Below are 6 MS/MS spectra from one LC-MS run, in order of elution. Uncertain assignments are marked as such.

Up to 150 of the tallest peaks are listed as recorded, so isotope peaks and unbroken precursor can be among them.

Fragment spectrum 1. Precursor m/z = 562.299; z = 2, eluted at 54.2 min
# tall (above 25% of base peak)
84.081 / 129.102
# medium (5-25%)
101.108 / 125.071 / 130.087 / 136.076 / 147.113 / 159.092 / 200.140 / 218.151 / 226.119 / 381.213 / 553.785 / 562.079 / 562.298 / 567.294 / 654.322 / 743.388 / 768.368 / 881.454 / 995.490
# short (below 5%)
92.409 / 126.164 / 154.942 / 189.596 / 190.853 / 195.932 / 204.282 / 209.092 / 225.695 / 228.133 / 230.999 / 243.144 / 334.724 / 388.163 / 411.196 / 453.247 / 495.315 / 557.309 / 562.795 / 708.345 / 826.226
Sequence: KNLNSWYAK
Posterior probability: 99%
Not ruled out: nothing close
Elemental formula: C52H78N14O14 | Neutral mass: 1122.583 Da
Identified fragments: 147.113 y1 | 218.151 y2 | 381.213 y3 | 567.294 y4 | 654.322 y5 | 768.368 y6 | 881.454 y7 | 995.490 y8 | 243.144 b2 | 557.309 b5 | 743.388 b6 | 129.102 y1-H2O | 130.087 y1-NH3 | 200.140 y2-H2O | 226.119 b2-NH3 | 453.247 b4-NH3 | 101.108 a1 | 553.785 precursor-NH3 2+ | 562.298 precursor 2+ | 228.133 int NL | 388.163 int NSW | 84.081 K-NH3 immonium | 136.076 Y immonium | 159.092 W immonium | 562.795 precursor 2+ M+1

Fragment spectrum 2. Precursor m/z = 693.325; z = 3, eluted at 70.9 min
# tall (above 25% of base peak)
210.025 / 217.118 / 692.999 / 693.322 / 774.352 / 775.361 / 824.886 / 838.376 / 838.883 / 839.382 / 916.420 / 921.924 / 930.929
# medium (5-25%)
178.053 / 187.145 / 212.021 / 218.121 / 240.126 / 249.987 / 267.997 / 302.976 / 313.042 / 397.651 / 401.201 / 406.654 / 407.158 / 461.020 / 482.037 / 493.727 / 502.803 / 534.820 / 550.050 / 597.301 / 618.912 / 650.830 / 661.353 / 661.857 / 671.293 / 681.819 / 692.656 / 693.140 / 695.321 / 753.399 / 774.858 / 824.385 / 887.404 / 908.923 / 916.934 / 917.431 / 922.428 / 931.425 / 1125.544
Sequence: RWQERDDFQQTGQPSPT picked at isotope +2
Posterior probability: 90%
Not ruled out: nothing close
Elemental formula: C88H130N28O31 | Neutral mass: 2076.953 Da (M+2 peak)
Identified fragments: 217.118 y2 | 401.201 y4 | 493.727 b7 2+ | 695.321 b10 2+ | 774.352 b12 2+ | 838.376 b13 2+ | 921.924 b15-NH3 2+ | 692.656 precursor 3+ | 218.121 y2 M+1 | 774.858 b12 2+ M+1 | 775.361 b12 2+ M+2 | 838.883 b13 2+ M+1 | 839.382 b13 2+ M+2 | 922.428 b15-NH3 2+ M+1

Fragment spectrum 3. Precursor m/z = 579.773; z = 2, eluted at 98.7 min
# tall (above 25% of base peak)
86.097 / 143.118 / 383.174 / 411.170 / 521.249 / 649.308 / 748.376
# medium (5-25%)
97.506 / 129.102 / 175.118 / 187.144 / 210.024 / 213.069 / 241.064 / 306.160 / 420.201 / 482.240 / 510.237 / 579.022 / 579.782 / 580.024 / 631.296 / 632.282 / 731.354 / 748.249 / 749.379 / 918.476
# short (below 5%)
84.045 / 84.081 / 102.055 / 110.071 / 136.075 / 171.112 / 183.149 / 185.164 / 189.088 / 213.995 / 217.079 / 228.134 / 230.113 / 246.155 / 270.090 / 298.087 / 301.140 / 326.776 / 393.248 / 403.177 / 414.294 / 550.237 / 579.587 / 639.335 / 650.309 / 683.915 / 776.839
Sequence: C[+39.9949]PGLVQTNMR
Posterior probability: 75%
Not ruled out: nothing close
Neutral mass: 1157.531 Da
Identified fragments: 175.118 y1 | 306.160 y2 | 420.201 y3 | 521.249 y4 | 649.308 y5 | 748.376 y6 | 918.476 y8 | 241.064 b2 | 298.087 b3 | 411.170 b4 | 510.237 b5 | 403.177 y3-NH3 | 631.296 y5-H2O | 632.282 y5-NH3 | 731.354 y6-NH3 | 213.069 a2 | 270.090 a3 | 383.174 a4 | 482.240 a5 | 143.118 int GL-CO | 171.112 int GL | 228.134 int VQ | 230.113 int QT | 84.045 Q-NH3 immonium | 86.097 L/I immonium | 650.309 y5 M+1 | 749.379 y6 M+1

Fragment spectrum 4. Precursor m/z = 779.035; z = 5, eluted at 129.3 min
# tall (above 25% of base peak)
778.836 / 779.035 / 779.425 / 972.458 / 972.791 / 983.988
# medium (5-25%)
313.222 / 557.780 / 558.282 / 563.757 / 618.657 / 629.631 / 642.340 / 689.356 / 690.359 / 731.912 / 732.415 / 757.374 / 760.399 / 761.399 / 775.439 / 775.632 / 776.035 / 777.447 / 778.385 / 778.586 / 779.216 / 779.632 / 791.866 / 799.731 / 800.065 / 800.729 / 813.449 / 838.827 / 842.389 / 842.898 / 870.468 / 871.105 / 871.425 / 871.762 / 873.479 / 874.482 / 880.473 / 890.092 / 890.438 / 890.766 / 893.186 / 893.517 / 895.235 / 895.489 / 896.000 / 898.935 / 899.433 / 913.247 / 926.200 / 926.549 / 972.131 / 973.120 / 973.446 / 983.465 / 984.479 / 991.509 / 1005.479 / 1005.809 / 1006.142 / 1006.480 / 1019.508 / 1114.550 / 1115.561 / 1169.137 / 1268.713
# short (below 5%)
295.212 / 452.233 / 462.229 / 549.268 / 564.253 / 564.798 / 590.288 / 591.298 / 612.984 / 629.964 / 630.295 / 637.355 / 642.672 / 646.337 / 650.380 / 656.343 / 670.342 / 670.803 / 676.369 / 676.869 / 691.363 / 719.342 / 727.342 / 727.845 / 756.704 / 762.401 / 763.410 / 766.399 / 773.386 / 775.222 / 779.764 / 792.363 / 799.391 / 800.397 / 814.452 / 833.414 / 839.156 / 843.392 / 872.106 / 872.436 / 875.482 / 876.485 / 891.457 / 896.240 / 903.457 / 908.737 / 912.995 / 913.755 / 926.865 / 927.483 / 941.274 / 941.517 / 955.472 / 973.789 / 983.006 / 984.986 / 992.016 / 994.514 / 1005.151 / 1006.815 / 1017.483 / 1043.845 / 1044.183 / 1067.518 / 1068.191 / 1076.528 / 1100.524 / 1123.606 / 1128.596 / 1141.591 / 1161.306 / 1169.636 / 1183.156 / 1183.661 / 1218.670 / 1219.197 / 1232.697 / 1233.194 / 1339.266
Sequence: KLAPIETTTRSEILPLVIRPPTSYVPNHETFLEK picked at isotope +1
Posterior probability: 90%
Not ruled out: nothing close
Elemental formula: C178H289N45O52 | Neutral mass: 3890.139 Da (M+1 peak)
Identified fragments: 637.355 y5 | 766.399 y6 | 903.457 y7 | 452.233 y7 2+ | 1114.550 y9 | 557.780 y9 2+ | 1169.137 y20 2+ | 313.222 b3 | 838.827 b23 3+ | 1339.266 b24 2+ | 893.186 b24 3+ | 926.200 b25 3+ | 549.268 y9-NH3 2+ | 871.425 y15-NH3 2+ | 295.212 b3-H2O | 778.836 precursor 5+ | 558.282 y9 2+ M+1 | 779.035 precursor 5+ M+1 | 839.156 b23 3+ M+1 | 893.517 b24 3+ M+1 | 1115.561 y9 M+1 | 1169.636 y20 2+ M+1

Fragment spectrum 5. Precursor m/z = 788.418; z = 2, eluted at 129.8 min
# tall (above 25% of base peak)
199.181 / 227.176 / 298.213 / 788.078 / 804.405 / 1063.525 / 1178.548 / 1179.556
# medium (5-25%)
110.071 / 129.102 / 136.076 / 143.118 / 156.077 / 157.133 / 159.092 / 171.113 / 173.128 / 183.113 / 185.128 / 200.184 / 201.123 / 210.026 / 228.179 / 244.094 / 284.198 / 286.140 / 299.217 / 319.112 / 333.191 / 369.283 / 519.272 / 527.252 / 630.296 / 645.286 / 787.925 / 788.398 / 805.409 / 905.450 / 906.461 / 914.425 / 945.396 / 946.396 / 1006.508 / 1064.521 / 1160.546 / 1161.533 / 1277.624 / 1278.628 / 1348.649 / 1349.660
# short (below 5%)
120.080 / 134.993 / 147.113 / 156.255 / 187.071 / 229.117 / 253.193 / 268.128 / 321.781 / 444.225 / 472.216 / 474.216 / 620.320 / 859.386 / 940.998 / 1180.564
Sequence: LLAVDGTTPSTWWK picked at isotope +1
Posterior probability: 99%
Not ruled out: nothing close
Elemental formula: C74H111N17O21 | Neutral mass: 1574.821 Da (M+1 peak)
Identified fragments: 147.113 y1 | 333.191 y2 | 519.272 y3 | 620.320 y4 | 804.405 y6 | 905.450 y7 | 1006.508 y8 | 1063.525 y9 | 1178.548 y10 | 1277.624 y11 | 1348.649 y12 | 227.176 b2 | 298.213 b3 | 129.102 y1-H2O | 444.225 y7-H2O 2+ | 1160.546 y10-H2O | 1161.533 y10-NH3 | 630.296 y11-H2O 2+ | 199.181 a2 | 143.118 int AV-CO | 157.133 int LA-CO | 171.113 int AV | 185.128 int LA | 284.198 int LAV | 286.140 int AVD | 472.216 int PSTW | 474.216 int TWW | 159.092 W immonium | 200.184 a2 M+1 | 228.179 b2 M+1 | 299.217 b3 M+1 | 805.409 y6 M+1 | 906.461 y7 M+1 | 1064.521 y9 M+1 | 1179.556 y10 M+1 | 1180.564 y10 M+2 | 1278.628 y11 M+1 | 1349.660 y12 M+1

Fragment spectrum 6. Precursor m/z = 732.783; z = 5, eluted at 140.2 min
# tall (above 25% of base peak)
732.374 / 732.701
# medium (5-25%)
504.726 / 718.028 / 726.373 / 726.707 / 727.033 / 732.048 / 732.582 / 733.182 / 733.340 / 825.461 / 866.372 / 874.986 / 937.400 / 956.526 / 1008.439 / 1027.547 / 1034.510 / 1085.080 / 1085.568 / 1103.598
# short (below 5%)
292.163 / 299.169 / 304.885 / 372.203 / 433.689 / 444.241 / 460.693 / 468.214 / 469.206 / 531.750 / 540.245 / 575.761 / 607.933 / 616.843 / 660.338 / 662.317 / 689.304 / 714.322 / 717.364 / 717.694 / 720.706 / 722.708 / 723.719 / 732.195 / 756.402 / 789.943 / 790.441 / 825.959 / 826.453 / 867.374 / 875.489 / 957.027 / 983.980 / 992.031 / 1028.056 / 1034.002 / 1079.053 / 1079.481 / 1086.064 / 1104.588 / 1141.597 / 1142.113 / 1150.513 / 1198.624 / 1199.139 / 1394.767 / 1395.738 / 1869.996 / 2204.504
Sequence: GRFNFDEAAAALNLDAAYVAALYKPLHYTFAVR picked at isotope +1
Posterior probability: 98%
Not ruled out: nothing close
Elemental formula: C171H252N44O46 | Neutral mass: 3658.879 Da (M+1 peak)
Identified fragments: 756.402 y6 | 1103.598 y9 | 1394.767 y11 | 789.943 y13 2+ | 825.461 y14 2+ | 874.986 y15 2+ | 956.526 y16 2+ | 992.031 y17 2+ | 1027.547 y18 2+ | 1085.080 y19 2+ | 723.719 y19 3+ | 1141.597 y20 2+ | 1198.624 y21 2+ | 866.372 b7 | 433.689 b7 2+ | 937.400 b8 | 469.206 b8 2+ | 1008.439 b9 | 504.726 b9 2+ | 1079.481 b10 | 540.245 b10 2+ | 1150.513 b11 | 575.761 b11 2+ | 1085.568 y9-H2O | 460.693 b8-NH3 2+ | 292.163 int YK | 299.169 int ALN | 790.441 y13 2+ M+1 | 825.959 y14 2+ M+1 | 867.374 b7 M+1 | 875.489 y15 2+ M+1 | 957.027 y16 2+ M+1 | 1028.056 y18 2+ M+1

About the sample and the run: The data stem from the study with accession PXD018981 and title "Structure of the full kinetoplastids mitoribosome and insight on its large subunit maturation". The study covers Leishmania tarentolae and Trypanosoma cruzi cruzi. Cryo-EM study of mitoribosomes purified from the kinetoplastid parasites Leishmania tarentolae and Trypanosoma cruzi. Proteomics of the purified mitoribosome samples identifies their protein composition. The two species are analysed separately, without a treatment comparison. enzyme=trypsin. Mass spectrometer: Q Exactive.